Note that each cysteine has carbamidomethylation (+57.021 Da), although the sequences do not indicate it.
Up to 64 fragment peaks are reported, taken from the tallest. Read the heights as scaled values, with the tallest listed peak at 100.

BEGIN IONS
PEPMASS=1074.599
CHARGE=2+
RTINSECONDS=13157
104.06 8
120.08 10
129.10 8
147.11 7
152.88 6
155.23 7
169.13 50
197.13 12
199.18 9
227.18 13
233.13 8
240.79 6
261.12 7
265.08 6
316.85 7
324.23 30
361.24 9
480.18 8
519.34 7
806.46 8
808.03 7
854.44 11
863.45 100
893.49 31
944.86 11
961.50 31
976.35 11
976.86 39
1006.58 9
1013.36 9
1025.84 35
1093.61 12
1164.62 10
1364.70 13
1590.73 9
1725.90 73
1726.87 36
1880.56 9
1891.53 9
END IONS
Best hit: LLPVPYTEAASLSTGSTVTIK (confidence 90%)
Mods: none
Elemental formula: C97H162N22O32
Calculated mass: 2147.1726 Da
Bond coverage: 9 of 20
From protein: Galectin-10 (CLC, Q05315)
Organism: Homo sapiens
Order not shown by the fragments: P5-A10, T14-V18, T19-I20
Peak assignments: 863.45 [y17^2+], 1725.90 [y17], 169.13 [PV-28 internal], 961.50 [y19^2+], 893.49 [y9], 324.23 [b3], 227.18 [b2], 197.13 [PV internal], 1093.61 [y11], 854.44 [y17-18^2+], 361.24 [y3], 1006.58 [y10], 199.18 [a2], 233.13 [PY-28 internal], 129.10 [y1-18], 806.46 [y8], 261.12 [PY internal], 147.11 [y1]

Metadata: The sample analysed here came from Homo sapiens. The sample: fraction: 08. Which fragmentation method? HCD.